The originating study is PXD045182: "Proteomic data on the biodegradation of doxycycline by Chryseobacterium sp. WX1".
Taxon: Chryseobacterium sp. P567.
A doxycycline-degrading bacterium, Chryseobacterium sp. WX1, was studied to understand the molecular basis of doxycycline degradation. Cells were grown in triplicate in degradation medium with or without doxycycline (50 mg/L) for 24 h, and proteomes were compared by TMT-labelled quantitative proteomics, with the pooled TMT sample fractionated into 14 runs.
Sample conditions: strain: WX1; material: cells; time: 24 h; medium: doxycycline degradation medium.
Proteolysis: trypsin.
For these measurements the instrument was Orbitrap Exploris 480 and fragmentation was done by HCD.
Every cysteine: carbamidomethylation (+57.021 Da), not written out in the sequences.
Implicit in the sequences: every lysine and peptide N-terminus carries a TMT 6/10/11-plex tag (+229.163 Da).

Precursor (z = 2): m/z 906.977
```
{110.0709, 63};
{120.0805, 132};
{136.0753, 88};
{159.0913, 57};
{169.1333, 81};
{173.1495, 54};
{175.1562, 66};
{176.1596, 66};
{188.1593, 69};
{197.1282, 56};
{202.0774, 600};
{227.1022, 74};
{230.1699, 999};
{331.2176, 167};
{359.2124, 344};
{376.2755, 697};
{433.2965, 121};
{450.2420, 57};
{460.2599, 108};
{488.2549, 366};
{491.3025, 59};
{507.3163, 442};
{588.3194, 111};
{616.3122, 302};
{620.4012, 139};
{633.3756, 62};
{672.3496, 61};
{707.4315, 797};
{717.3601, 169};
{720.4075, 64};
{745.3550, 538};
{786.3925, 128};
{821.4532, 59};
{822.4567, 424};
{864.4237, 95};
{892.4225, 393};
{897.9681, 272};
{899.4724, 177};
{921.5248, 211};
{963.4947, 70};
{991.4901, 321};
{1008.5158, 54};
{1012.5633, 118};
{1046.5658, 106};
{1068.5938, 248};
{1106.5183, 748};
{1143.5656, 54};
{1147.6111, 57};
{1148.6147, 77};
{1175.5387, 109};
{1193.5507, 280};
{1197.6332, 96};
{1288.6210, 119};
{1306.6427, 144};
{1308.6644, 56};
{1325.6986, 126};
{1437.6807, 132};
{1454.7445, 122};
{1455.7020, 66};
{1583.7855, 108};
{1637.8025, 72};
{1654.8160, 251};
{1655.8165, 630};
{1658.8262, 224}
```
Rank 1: EEQEFVDSIMK, 99%
Chemical formula: C74[13C]8H131N15[15N]2O26S
Bonds covered: 10 of 10
Neutral mass: 1811.939 Da
Residues the ladder does not order: none
Assigned peaks:
ion	m/z
Imm-F	120.0805
tag ion	230.1699
a1+	331.2176
b1+	359.2124
y1+	376.2755
a2+	460.2599
b2+	488.2549
y2+	507.3163
a3+	588.3194
b3+	616.3122
y3+	620.4012
y4+	707.4315
a4+	717.3601
b4+	745.3550
y5+	822.4567
a5+	864.4237
b5+	892.4225
precursor-H2O++	897.9681
y6+	921.5248
a6+	963.4947
b6+	991.4901
y7+	1068.5938
b7+	1106.5183
b8-H2O+	1175.5387
b8+	1193.5507
y8+	1197.6332
b9-H2O+	1288.6210
b9+	1306.6427
y9-NH3+	1308.6644
y9+	1325.6986
b10+	1437.6807
y10+	1454.7445
Probable co-eluting peptide: ENAQNIIGM[+15.9949]QLITPQTSAEGK [z=3] - y2+ 433.2965, y4+ 633.3756, b4+ 672.3496, y5+ 720.4075, b5+ 786.3925, y6+ 821.4532, b6+ 899.4724, b7+ 1012.5633, y8+ 1046.5658, y9+ 1147.6111